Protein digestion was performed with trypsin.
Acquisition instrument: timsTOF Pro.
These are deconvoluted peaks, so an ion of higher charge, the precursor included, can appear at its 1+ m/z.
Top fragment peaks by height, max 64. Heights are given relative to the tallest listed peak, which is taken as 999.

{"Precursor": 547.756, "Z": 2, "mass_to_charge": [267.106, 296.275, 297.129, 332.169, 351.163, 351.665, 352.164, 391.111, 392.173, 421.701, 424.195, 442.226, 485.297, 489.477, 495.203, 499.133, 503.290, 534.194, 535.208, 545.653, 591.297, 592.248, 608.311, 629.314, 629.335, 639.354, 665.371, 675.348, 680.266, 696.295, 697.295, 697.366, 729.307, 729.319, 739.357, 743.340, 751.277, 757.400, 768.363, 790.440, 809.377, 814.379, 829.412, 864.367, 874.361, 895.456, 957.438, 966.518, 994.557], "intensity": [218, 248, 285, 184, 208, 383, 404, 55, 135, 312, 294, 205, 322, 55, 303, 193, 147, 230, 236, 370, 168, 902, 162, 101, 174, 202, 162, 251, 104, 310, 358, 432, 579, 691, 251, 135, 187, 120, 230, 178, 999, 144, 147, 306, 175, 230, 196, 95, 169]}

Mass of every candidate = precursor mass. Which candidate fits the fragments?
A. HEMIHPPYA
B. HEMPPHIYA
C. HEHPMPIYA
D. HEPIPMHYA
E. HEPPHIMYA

HEMPPHIYA, labeled B.

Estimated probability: 99%
Peak identities: b2 267.106; int. PPH 332.169; b7(2+) 421.701; b4 495.203; b5 592.248; y6 697.366; b6 729.319; y8 957.438